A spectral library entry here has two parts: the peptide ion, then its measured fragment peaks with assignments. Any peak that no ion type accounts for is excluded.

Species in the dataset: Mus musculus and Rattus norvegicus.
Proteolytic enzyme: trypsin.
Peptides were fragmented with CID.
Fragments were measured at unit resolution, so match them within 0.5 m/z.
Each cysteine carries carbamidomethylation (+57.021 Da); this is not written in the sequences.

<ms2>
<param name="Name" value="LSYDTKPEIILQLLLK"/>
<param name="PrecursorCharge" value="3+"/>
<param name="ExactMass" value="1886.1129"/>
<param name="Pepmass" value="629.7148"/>
<mz>260.21 486.51 580.33 581.45 701.52 704.94 708.44 727.63 757.99 762.60 840.70 843.98 887.64 934.55 1047.64 1160.63 1179.87</mz>
<height>3 4 8 2 2 13 3 28 3 24 7 100 35 3 5 4 6</height>
<ann>"y2" "y4" "b5" "b5 iso1" "b12^2" "y12^2" "b6" "y6" "b13^2" "y13^2" "y7" "y14^2" "y15^2" "b8" "b9" "b10" "y10"</ann>
</ms2>
Est. probability: 0.99

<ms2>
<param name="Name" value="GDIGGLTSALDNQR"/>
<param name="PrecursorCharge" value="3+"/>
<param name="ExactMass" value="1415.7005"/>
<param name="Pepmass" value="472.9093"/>
<mz>173.11 258.09 286.07 303.14 323.21 343.15 358.75 377.74 382.23 386.85 402.23 417.23 443.43 495.22 509.37 513.25 532.22 537.85 566.28 622.05 622.83 645.32 683.27 701.37 716.44 754.38 772.38 803.41 1000.49</mz>
<height>6 4 10 8 18 8 9 19 4 10 24 24 23 9 6 38 92 19 100 8 59 40 6 4 15 15 38 5 3</height>
<ann>"b2" "a3" "b3" "y2" "y5^2" "b4" "y6^2" "b9-18^2" "b5-18" "b9^2" "y7^2" "y3" "b10^2" "b6-18" "y9^2" "b6" "y4" "y10^2" "y11^2" "b13^2" "y12^2" "y5" "b8-18" "b8" "y6" "b9-18" "b9" "y7" "b11"</ann>
</ms2>
Est. probability: 0.99

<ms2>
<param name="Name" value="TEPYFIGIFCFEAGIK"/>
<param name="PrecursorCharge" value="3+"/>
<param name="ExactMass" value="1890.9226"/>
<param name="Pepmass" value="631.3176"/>
<mz>231.17 317.21 388.39 413.05 461.27 463.31 486.40 534.92 542.79 571.51 638.36 664.45 665.40 679.29 733.51 751.40 752.43 790.46 808.45 809.52 817.25 822.84 824.62 825.52 831.72 873.64 903.56 921.47 922.62 971.49 972.55 1068.45 1632.96</mz>
<height>9 6 7 12 6 4 74 5 11 73 12 42 11 3 8 47 27 4 38 18 22 12 53 26 100 40 8 57 23 39 19 11 9</height>
<ann>"b2" "y3" "y4" "y7^2" "b8^2" "a4" "y8^2" "b9^2" "y9^2" "y10^2" "b5" "y6" "y6 iso1" "b11-18^2" "b6-18" "b6" "b6 iso1" "b7-18" "b7" "b7 iso1" "b14^2" "y14-18^2 or y14-17^2" "y7" "y7 iso1" "y14^2" "b15^2" "b8-18" "b8" "b8 iso1" "y8" "y8 iso1" "b9" "b14"</ann>
</ms2>
Est. probability: 0.99

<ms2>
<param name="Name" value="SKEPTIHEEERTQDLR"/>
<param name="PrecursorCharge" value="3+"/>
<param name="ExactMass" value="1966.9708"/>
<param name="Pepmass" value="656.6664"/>
<mz>288.14 327.15 345.20 459.41 542.01 614.31 627.86 764.24 803.66 812.65 841.12 868.18 877.22 1336.67 1337.76</mz>
<height>25 3 8 3 6 2 2 4 5 100 94 12 49 8 3</height>
<ann>"y2" "b3-18" "b3" "y7^2" "y13^3" "y5-18" "y15^3" "y12^2" "y13-18^2" "y13^2" "b14^2" "y14-18^2" "y14^2" "b11" "b11 iso1"</ann>
</ms2>
Est. probability: 0.99